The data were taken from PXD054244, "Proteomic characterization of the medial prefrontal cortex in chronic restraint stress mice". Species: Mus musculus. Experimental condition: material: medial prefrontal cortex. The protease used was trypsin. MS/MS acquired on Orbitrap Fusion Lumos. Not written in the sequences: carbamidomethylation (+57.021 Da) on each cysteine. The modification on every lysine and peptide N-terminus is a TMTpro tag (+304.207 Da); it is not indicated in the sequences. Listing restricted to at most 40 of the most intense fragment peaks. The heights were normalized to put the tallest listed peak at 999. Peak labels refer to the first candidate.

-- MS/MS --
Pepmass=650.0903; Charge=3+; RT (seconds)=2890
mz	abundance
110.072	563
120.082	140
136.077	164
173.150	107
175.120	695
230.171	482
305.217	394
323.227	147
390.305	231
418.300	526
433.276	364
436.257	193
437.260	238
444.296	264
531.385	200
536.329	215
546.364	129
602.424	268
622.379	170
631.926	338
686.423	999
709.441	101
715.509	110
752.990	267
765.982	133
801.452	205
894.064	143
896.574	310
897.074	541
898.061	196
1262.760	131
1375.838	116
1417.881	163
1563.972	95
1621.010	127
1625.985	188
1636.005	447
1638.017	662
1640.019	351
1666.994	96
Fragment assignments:
mz,ion
175.120,y1 +R
444.296,y4 +VVA
686.423,y6 +LE
801.452,y7 +D
1417.881,y10 +AIK
709.441,y10²⁺
765.982,y11²⁺ +I
418.300,b1 +I
531.385,b2 +I
602.424,b3 +A
715.509,b4 +I
631.926,b6²⁺ +KD
752.990,b8²⁺ +LE
390.305,a1
305.217,intact tag
Candidate peptides:
* IIAIKDLEVVAR, very high, 99%
PTMs: only the fixed ones | Molecular formula: C77[13C]14H160N18[15N]4O23 | Calculated mass: 1947.2378 Da | Mass error: +5.8 ppm | Cleavages seen: 8 of 11